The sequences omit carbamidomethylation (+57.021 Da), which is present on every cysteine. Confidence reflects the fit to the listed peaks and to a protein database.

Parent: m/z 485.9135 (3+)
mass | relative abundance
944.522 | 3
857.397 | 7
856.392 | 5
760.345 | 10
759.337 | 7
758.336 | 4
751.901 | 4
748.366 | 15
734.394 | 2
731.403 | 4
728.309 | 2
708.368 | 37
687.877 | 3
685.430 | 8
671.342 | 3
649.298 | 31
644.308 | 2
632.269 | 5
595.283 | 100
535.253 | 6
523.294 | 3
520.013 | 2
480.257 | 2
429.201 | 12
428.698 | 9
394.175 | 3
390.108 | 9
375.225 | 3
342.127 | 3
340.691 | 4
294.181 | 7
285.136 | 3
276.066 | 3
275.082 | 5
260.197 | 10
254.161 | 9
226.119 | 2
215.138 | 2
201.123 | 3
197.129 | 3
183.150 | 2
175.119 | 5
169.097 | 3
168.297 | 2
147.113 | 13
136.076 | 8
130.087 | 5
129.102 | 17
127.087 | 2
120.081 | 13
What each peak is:
147.11 → y1
260.20 → y2
375.23 → y3
535.25 → y4
649.30 → y5
748.37 → y6
254.16 → b2
480.26 → b4
595.28 → b5
708.37 → b6
129.10 → y1-H2O
130.09 → y1-NH3
632.27 → y5-NH3
275.08 → internal-NC
276.07 → internal-CD
342.13 → internal-PED
390.11 → internal-NCD
Candidate sequences:
1) PRPEDIVNCDLK, very strong
Mods: only the fixed ones | Chemical formula: C61H102N18O21S | Precursor mass error: -0.1 ppm | Share of listed intensity explained: 64% | Cleavages seen: 9 of 11 | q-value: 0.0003 | From protein: Alpha-parvin (PARVA, Q9NVD7) | Residues: 344-355 | Protein's organism: Homo sapiens | Measured neutral mass: 1454.719 Da | Residues the ladder does not order: P1-R2, P3-E4

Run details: Origin (species): Homo sapiens. The study compares the glomerular proteome of two forms of C3 glomerulopathy, dense deposit disease and C3 glomerulonephritis, to explain why deposits appear dense only in dense deposit disease. Glomeruli were laser-microdissected from kidney biopsies of patient cases and controls and analysed by label-free LC-MS/MS. Sample details: material: laser-microdissected glomeruli (FFPE kidney biopsy). Enzymatic digestion was performed using trypsin.